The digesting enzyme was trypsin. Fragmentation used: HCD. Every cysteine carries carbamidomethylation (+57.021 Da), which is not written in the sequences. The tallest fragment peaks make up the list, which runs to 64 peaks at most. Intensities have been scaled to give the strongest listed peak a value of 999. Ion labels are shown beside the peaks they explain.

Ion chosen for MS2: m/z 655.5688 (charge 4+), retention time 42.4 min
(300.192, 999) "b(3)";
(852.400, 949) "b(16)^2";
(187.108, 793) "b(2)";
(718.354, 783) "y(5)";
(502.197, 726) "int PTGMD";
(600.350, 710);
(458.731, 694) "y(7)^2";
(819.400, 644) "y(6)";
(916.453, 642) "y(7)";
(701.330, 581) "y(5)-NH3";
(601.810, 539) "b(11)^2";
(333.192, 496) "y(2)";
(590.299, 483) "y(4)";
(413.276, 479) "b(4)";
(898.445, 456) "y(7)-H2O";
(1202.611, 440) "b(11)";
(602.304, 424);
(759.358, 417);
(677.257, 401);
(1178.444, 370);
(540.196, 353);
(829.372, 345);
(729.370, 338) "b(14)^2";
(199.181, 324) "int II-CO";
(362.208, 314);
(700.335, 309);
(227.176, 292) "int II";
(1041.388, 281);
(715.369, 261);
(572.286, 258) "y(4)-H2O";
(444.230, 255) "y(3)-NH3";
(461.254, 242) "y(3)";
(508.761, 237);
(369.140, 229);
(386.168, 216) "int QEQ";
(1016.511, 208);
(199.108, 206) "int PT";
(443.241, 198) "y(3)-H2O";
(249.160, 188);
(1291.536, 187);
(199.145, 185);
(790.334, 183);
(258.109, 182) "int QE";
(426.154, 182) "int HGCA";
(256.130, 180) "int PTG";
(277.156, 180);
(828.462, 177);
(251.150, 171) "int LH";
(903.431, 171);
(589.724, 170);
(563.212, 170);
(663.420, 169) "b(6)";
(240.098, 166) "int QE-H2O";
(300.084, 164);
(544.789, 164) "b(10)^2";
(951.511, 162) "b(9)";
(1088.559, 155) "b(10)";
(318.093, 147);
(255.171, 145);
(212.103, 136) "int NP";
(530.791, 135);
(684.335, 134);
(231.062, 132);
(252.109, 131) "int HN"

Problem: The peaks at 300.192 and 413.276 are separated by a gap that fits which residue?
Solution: Taking the difference yields 113.084, in agreement with leucine or isoleucine (L/I), residue mass 113.084.

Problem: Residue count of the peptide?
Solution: 23 residues in total.

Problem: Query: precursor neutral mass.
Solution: The m/z less the proton mass (1.00728), all multiplied by 4, is 2618.246 Da.

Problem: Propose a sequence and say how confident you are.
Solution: SVIILHGCAHNPTGMDPTQEQWK
Confidence in the match: 99%

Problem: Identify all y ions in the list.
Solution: y2, y3, y4, y5, y6 and y7.

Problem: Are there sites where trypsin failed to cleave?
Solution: Count: 0.

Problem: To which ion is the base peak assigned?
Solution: m/z 300.192 represents b(3), namely the first 3 residues (SVI), charge 1+.

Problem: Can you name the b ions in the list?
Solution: b2, b3, b4, b6, b9, b10, b11, b14 and b16.